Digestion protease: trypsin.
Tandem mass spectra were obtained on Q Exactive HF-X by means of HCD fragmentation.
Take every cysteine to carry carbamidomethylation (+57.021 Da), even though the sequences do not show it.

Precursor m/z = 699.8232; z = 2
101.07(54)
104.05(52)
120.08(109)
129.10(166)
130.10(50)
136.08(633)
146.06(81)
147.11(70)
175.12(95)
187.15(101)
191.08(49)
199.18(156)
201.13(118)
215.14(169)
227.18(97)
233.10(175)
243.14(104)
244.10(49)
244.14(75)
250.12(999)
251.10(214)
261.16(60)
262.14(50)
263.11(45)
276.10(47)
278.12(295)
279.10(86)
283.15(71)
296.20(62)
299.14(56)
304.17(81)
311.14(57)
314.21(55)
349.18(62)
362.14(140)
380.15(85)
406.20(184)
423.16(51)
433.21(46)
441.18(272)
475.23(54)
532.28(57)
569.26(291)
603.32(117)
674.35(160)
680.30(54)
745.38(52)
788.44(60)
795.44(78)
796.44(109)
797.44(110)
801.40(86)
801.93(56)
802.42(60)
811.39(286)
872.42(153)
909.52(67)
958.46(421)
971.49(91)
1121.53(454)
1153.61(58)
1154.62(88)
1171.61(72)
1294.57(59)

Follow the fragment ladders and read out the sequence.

The 2+ precursor ion, m/z 699.8232, has neutral mass 1397.632 Da.

y ladder (C-terminus first), start = water + proton (19.018):
y1 147.11: +128.09 = K
y2 262.14: +115.03 = D
y3 349.18: +87.04 = S
y4 406.20: +57.02 = G
y5 569.26: +163.06 = Y
y7 811.39: +242.13 = possibly E + L/I, or K + N
y8 958.46: +147.07 = F
y9 1121.53: +163.07 = Y
The whole peptide (MH+) lies 277.11 above the last y ion, matching possibly N + Y

Beginning at a proton (1.007), read the b ions from the N-terminus:
b2 278.12: +277.11 = possibly N + Y
b3 441.18: +163.06 = Y

Reading, N- to C-terminus: [277.11 Da]YF[242.13 Da]YGSDK (unresolved stretches are given as masses).

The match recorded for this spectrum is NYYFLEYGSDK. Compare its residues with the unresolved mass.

The gap of 277.11 is NY, calculated 277.106.
The gap of 242.13 is LE, calculated 242.127.
Peptide mass: 1397.614 Da (calculated).

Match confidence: 0.99
Fragment assignments:
| m/z | ion |
|---|---|
| 120.08 | Imm-F |
| 129.10 | y1-H2O |
| 136.08 | Imm-Y |
| 147.11 | y1 |
| 215.14 | int. LE-CO |
| 243.14 | int. LE |
| 250.12 | a2 |
| 262.14 | y2 |
| 278.12 | b2 |
| 283.15 | int. YF-CO |
| 311.14 | int. YF |
| 349.18 | y3 |
| 406.20 | y4 |
| 441.18 | b3 |
| 569.26 | y5 |
| 680.30 | y6-H2O |
| 811.39 | y7 |
| 958.46 | y8 |
| 1121.53 | y9 |